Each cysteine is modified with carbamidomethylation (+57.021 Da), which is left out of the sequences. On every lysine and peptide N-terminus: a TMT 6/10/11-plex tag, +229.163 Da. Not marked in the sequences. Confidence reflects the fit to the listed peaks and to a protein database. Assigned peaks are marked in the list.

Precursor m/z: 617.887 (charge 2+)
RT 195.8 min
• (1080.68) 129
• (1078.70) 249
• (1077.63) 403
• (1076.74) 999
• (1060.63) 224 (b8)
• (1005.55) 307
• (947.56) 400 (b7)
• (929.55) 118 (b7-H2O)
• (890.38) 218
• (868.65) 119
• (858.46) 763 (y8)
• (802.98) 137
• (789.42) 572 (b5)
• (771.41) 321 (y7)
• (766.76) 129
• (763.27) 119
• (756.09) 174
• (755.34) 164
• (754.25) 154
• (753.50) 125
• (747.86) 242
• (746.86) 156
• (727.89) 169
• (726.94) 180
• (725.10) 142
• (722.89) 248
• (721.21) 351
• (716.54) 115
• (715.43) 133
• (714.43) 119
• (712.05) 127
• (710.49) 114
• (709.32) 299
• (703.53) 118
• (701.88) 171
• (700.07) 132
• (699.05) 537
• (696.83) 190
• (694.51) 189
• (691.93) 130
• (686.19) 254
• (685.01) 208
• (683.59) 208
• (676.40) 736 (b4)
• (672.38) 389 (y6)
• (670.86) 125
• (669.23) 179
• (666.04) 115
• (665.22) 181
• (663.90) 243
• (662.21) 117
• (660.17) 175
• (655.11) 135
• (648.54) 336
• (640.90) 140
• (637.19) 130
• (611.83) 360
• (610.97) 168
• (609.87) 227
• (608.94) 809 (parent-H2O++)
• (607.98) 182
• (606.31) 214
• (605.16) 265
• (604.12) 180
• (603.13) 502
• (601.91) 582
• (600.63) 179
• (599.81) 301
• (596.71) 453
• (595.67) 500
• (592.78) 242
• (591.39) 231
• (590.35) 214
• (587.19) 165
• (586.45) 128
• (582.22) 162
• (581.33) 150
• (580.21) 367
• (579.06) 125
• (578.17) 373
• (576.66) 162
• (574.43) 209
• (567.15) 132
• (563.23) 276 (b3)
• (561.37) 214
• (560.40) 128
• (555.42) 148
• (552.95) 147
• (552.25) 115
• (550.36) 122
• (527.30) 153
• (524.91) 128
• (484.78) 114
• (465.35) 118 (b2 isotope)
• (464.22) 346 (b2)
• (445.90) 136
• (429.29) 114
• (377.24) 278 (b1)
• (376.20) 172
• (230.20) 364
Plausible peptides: {"FSVLITGLR": 0.99}
Chemical formula: C55[13C]4H100N13[15N]O14 | Share of listed intensity explained: 22% | Bonds covered: 7 of 8 | Protein: Polymeric immunoglobulin receptor (Pigr, P15083) | Taxon: Rattus norvegicus | Neutral mass: 1233.759 Da | Order not shown by the fragments: T6-G7

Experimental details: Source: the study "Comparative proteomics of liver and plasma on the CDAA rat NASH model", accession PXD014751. Organism: Rattus norvegicus. Experimental condition: strain: Han Wistar (RjHan:WI); time: 12 weeks on diet; diet: CDAA and CSAA animals mixed in one TMT plex. enzyme=trypsin. Fragment spectra were generated by CID and measured on Orbitrap Fusion Lumos. The fragment scans are low resolution (about ±0.5 m/z).